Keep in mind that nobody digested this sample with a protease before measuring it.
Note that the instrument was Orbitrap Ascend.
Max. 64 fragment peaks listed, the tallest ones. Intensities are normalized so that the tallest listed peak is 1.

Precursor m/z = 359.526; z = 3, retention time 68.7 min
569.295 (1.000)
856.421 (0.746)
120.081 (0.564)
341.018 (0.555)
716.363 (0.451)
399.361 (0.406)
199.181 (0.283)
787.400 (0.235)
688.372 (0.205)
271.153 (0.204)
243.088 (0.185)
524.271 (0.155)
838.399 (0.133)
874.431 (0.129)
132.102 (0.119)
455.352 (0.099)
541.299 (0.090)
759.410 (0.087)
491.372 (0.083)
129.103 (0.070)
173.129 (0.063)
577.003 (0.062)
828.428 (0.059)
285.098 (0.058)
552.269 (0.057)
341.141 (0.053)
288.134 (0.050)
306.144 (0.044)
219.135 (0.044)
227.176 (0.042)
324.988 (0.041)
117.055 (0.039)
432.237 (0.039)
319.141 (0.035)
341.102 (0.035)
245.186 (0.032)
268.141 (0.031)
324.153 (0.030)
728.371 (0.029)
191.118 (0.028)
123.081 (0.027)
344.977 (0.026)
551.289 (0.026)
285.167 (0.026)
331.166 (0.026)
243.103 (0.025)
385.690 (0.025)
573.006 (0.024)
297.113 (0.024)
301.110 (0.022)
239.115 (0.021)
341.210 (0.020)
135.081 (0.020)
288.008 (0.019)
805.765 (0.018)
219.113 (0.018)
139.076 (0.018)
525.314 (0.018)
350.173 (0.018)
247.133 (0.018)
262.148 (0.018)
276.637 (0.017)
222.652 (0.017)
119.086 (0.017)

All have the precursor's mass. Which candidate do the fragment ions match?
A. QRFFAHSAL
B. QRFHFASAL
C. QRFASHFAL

Answer: B

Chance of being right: 0.99
Explained peaks: 132.102 (y1 +L); 285.167 (b2 +QR); 432.237 (b3 +F); 569.295 (b4 +H); 716.363 (b5 +F); 787.400 (b6 +A); 874.431 (b7 +S); 268.141 (b2-NH3); 551.289 (b4-H2O); 552.269 (b4-NH3); 276.637 (b4-NH3²⁺); 350.173 (b5-NH3²⁺); 385.690 (b6-NH3²⁺); 856.421 (b7-H2O); 541.299 (a4); 688.372 (a5); 759.410 (a6); 191.118 (int(FA-CO)); 219.113 (int(FA)); 288.134 (int(FAS-H2O)); 306.144 (int(FAS)); 120.081 (imm F)